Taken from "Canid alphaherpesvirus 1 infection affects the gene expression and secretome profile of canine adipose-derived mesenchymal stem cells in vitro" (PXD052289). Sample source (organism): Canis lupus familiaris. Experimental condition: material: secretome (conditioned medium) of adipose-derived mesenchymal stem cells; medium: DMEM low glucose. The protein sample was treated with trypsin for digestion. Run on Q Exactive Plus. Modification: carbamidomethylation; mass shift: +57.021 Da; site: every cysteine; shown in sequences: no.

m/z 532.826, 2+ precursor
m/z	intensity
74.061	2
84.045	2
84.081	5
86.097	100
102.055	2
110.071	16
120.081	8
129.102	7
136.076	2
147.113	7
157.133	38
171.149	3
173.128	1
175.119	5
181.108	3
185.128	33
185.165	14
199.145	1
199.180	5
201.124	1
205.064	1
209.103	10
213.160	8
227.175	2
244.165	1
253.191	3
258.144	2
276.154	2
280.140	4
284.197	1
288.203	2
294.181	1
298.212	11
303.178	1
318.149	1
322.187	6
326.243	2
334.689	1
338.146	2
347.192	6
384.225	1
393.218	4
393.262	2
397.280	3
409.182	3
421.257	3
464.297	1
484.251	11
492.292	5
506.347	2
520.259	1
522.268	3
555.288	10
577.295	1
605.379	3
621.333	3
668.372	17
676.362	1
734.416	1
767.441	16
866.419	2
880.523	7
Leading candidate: ALIVLAHAEK
Confidence: confident, 99%
Modifications: none; Formula: C49H85N13O13; Share of listed intensity explained: 85%; Backbone bonds with an ion: 8 of 9; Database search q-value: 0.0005; Measured neutral mass: 1063.637 Da; Stretches of unproven order: A1-L2
Ion assignments:
* 84.045 = imm E-H2O
* 84.081 = imm K-NH3
* 86.097 = imm L/I
* 102.055 = imm E
* 110.071 = imm H
* 129.102 = y1-H2O
* 147.113 = y1
* 157.133 = a2
* 181.108 = int AH-CO
* 185.128 = b2
* 185.165 = int IV-CO
* 199.180 = int LI-CO
* 209.103 = int AH
* 213.160 = int IV
* 227.175 = int LI
* 258.144 = y2-H2O
* 276.154 = y2
* 280.140 = int AHA
* 284.197 = int VLA
* 298.212 = b3
* 322.187 = int LAH
* 326.243 = int LIV
* 334.689 = y6²⁺
* 338.146 = int HAE
* 347.192 = y3
* 384.225 = y7²⁺
* 397.280 = b4
* 409.182 = int AHAE
* 421.257 = int VLAH
* 484.251 = y4
* 555.288 = y5
* 668.372 = y6
* 767.441 = y7
* 880.523 = y8